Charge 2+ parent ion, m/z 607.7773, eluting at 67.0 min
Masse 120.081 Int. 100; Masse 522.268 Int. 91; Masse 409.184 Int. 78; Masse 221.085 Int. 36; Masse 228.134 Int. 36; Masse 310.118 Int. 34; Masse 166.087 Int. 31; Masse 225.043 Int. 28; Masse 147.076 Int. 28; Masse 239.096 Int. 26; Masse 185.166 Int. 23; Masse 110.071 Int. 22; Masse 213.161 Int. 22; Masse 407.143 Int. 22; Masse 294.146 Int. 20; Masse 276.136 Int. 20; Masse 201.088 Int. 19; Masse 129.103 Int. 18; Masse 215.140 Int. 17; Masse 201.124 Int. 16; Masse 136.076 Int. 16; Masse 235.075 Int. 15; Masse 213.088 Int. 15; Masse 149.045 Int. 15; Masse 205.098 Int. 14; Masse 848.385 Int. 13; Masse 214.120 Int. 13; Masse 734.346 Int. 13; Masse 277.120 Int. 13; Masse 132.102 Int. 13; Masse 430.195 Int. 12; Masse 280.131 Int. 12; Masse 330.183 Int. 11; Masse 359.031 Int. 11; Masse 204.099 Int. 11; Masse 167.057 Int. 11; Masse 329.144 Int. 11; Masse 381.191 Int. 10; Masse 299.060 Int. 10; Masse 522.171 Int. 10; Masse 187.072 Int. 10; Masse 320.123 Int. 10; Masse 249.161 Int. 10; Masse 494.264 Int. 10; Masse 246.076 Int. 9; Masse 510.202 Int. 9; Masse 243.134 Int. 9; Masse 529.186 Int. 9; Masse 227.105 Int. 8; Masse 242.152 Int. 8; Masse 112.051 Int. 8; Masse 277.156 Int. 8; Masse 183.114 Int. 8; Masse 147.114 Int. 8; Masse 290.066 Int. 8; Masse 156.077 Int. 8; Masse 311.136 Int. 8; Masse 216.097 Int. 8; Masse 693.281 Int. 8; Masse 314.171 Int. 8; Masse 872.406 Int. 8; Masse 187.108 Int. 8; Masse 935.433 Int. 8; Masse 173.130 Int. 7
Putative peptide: DGHVIPDNSNF
Estimated confidence: 99%
Modifications: none
Formula: C52H75N15O19
Calculated monoisotopic mass: 1213.5364 Da
Matched intensity: 37%
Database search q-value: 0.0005
Peptide ends: one end was not made by the enzyme
Order taken from the database: D1-H3, P6-D7
Matched peaks:
y1: 166.087
y2: 280.131
y6: 693.281
b3: 310.118
b4: 409.184
b5: 522.268
b7: 734.346
b8: 848.385
b9: 935.433
a4: 381.191
H immonium: 110.071
F immonium: 120.081

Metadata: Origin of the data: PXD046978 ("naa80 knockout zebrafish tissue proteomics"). The sample under study is from Danio rerio. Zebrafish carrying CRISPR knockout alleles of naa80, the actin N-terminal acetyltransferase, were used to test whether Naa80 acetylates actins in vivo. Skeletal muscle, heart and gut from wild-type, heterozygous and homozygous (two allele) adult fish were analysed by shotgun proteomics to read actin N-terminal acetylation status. Conditions of this sample: material: gut; genotype: wild type. The proteins underwent trypsin digestion. Precursors were fragmented using HCD; instrument: Orbitrap Exploris 480.